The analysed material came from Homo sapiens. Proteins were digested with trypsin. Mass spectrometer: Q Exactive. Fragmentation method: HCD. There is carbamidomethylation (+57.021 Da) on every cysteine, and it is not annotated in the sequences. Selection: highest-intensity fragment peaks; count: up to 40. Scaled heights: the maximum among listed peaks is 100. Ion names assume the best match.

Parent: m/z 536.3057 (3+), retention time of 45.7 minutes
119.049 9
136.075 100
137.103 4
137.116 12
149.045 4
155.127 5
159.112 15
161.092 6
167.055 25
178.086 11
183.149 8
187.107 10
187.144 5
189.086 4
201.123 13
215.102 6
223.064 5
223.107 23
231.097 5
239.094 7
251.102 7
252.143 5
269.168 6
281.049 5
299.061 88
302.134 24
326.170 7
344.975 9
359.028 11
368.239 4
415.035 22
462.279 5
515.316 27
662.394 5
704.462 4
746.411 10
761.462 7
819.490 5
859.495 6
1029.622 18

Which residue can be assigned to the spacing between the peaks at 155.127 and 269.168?
They sit 114.041 apart, and that matches asparagine (N) (residue mass 114.043).

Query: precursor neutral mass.
Take the m/z, subtract 1.00728, multiply what remains by 3, and you get 1605.895 Da.

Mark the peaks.
155.13 y1, 269.17 y2, 368.24 y3, 704.46 y6, 819.49 y7, 1029.62 y9, 515.32 y9++, 251.10 b2, 137.12 y1-H2O, 252.14 y2-NH3, 223.11 a2, 302.13 int(SVD), 326.17 int(DIP), 462.28 int(PLDK[Label:13C(6)15N(2)]), 662.39 int(PLDK[Label:13C(6)15N(2)]TV), 136.08 Imm-Y

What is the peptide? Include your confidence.
YSVDIPLDK[Label:13C(6)15N(2)]TVVNK[Label:13C(6)15N(2)], very high